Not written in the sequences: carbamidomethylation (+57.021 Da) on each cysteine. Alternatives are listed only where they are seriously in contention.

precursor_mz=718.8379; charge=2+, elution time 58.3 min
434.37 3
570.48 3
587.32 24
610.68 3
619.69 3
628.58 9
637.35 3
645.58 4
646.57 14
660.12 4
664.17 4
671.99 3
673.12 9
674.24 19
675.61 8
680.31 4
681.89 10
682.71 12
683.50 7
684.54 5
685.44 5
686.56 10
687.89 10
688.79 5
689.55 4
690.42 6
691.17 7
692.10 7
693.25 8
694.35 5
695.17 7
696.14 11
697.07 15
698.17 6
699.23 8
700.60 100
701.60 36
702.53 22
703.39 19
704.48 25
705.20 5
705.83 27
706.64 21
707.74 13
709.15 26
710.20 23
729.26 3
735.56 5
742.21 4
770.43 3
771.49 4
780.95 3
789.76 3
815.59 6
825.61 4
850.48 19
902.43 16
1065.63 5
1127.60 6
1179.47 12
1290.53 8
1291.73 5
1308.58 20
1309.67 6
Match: KENYSIDNYYK - 0.99
Modifications: none
Monoisotopic mass: 1435.6620 Da
Mass error: -0.5 ppm
Intensity explained: 15%
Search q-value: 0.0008
Organism: Saccharomyces cerevisiae
Peak assignments: y4 at 587.32; y7 at 902.43; y8 at 1065.63; y9 at 1179.47; y10 at 1308.58; b7 at 850.48; b9 at 1127.60; y10 13C at 1309.67

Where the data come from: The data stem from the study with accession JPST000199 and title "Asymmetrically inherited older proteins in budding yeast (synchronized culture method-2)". Origin (species): Saccharomyces cerevisiae. Proteolysis was carried out with trypsin. Data were collected on LTQ Orbitrap. MS2 resolution: low (0.5 m/z tolerance).